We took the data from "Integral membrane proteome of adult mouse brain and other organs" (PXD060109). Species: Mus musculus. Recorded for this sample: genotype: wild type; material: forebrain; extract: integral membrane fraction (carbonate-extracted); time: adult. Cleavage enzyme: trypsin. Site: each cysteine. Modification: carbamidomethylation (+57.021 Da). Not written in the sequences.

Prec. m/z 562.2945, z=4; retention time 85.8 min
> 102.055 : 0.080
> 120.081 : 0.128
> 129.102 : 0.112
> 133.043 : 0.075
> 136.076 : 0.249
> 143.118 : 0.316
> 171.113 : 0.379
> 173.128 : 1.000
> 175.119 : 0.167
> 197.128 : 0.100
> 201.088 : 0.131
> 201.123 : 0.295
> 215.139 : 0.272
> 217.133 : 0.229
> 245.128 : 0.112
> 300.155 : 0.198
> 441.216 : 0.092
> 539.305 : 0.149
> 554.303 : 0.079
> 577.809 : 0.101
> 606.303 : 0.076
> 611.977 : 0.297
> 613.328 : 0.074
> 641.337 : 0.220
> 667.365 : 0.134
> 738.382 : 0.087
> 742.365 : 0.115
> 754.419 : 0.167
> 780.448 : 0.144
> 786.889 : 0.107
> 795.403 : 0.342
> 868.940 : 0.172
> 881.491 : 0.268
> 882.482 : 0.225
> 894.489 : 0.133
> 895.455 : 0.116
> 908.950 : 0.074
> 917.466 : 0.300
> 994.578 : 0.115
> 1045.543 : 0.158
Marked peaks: 102.055 -> Imm-E, 120.081 -> Imm-F, 136.076 -> Imm-Y, 143.118 -> a(2), 171.113 -> b(2), 173.128 -> internal LS-CO, 175.119 -> y(1), 201.088 -> internal AE, 201.123 -> internal LS, 217.133 -> internal PF-CO, 245.128 -> internal PF, 300.155 -> b(3), 441.216 -> y(3), 554.303 -> y(4), 611.977 -> y(15)^3, 641.337 -> y(5), 738.382 -> y(12)^2, 754.419 -> y(6), 786.889 -> y(13)-NH3^2, 795.403 -> y(13)^2, 868.940 -> y(14)^2, 882.482 -> y(7), 908.950 -> y(15)-NH3^2, 917.466 -> y(15)^2, 1045.543 -> y(8)
Leading candidate: VAEIPFNSTNKYQLSIHER - 0.99
Molecular formula: C100H156N28O31; Monoisotopic mass: 2245.1491 Da; Mass error: -0.1 ppm; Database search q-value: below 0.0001; From protein: Sodium/potassium-transporting ATPase subunit alpha-2 (Atp1a2, Q6PIE5); Protein's organism: Mus musculus; Residues the ladder does not order: V1-A2, S8-K11, H17-E18